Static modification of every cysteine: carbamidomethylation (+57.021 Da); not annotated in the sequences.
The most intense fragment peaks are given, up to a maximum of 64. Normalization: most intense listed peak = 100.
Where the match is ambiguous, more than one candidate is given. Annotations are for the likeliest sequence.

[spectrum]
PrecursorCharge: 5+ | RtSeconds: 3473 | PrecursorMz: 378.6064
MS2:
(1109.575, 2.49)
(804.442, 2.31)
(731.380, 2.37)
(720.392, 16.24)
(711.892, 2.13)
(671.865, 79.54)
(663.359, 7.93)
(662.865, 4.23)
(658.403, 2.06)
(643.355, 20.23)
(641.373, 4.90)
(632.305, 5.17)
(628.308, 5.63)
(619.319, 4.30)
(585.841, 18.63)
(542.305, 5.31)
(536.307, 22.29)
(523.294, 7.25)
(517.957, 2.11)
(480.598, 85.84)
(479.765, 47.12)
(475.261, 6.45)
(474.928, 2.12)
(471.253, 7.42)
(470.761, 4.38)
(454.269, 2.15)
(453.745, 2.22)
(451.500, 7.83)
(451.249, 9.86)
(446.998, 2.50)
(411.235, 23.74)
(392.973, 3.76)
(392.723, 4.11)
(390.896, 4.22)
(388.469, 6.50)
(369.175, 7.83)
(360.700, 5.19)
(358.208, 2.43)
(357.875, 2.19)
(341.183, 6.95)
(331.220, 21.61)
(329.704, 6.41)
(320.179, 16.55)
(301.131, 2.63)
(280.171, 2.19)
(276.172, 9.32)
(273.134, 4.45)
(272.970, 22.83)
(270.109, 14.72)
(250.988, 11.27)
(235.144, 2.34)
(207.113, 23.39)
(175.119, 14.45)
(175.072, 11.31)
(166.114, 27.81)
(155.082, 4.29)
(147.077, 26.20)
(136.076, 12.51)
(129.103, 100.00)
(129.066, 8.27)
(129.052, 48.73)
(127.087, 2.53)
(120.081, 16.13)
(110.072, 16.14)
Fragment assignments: 175.119 -> y1, 331.220 -> y2, 166.114 -> y2(2+), 280.171 -> y4(2+), 658.403 -> y5, 329.704 -> y5(2+), 411.235 -> y6(2+), 479.765 -> y7(2+), 320.179 -> y7(3+), 536.307 -> y8(2+), 357.875 -> y8(3+), 585.841 -> y9(2+), 390.896 -> y9(3+), 643.355 -> y10(2+), 671.865 -> y11(2+), 720.392 -> y12(2+), 480.598 -> y12(3+), 523.294 -> y13(3+), 175.072 -> b2, 542.305 -> y4-17, 641.373 -> y5-17, 804.442 -> y6-17, 470.761 -> y7-18(2+), 471.253 -> y7-17(2+), 662.865 -> y11-18(2+), 663.359 -> y11-17(2+), 147.077 -> a2, 127.087 -> int PG-28, 155.082 -> int PG, 270.109 -> int PGD, 273.134 -> int HY-28, 276.172 -> int FK, 301.131 -> int HY, 369.175 -> int PGDV, 619.319 -> int PGDVIH, 110.072 -> H immonium, 120.081 -> F immonium, 136.076 -> Y immonium, 358.208 -> y8(3+)+i
Leading candidate: SSFKPGDVIHYVLDRR [confident, 99%]
Molecular formula: C85H133N25O24; Calculated mass: 1887.9955 Da; Precursor mass error: +0.0 ppm; Bonds covered: 13 of 15; Protein match: CMP-N-acetylneuraminate-poly-alpha-2,8-sialyltransferase (ST8SIA4, Q92187); Protein positions: 100-115

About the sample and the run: This one is from Homo sapiens. Proteins were digested with trypsin. Fragmented by HCD.